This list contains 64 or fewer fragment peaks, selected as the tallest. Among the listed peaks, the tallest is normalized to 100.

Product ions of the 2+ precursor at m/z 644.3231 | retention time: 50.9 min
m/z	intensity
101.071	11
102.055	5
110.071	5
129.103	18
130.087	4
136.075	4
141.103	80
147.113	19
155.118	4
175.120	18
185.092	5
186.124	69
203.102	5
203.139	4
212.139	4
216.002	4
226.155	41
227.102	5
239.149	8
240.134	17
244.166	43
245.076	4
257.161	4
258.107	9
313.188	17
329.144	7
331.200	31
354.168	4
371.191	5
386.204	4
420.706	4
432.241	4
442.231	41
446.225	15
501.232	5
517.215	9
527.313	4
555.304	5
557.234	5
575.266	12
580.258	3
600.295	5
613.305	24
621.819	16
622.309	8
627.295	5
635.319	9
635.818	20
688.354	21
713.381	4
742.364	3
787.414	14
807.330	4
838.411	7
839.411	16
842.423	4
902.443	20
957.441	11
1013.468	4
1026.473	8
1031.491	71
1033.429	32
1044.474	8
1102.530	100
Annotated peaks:
ion	m/z
y1	147.113
y2	244.166
y3	331.200
y4	446.225
y5	575.266
y6	688.354
y7	787.414
y8	902.443
y9	1031.491
y10	1102.530
b2	257.161
b3	386.204
b4	501.232
b5	600.295
b6	713.381
b7	842.423
b8	957.441
b9	1044.474
y1-H2O	129.103
y1-NH3	130.087
y2-H2O	226.155
y3-H2O	313.188
y9-H2O	1013.468
b2-H2O	239.149
b2-NH3	240.134
b9-H2O	1026.473
precursor-H2O^2+	635.319
precursor-NH3^2+	635.818
internal SP	185.092
internal ED	245.076
immonium E	102.055
Top candidate: K(+57.02)AEDVLEDSPK [moderate, 75%]; or (+57.02)-KAEDVLEDSPK [very low, 15%]
Protein match: Heparin binding growth factor (HDGF, A0A8V1AE27)
Position in protein: 264-274
Precursor neutral mass: 1286.632 Da

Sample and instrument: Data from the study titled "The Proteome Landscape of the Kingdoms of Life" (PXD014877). Sample details: organism: Gallus gallus; fraction: high-pH fraction 7. Peptides were produced with trypsin as the protease. Note that the data were acquired on Q Exactive with HCD fragmentation.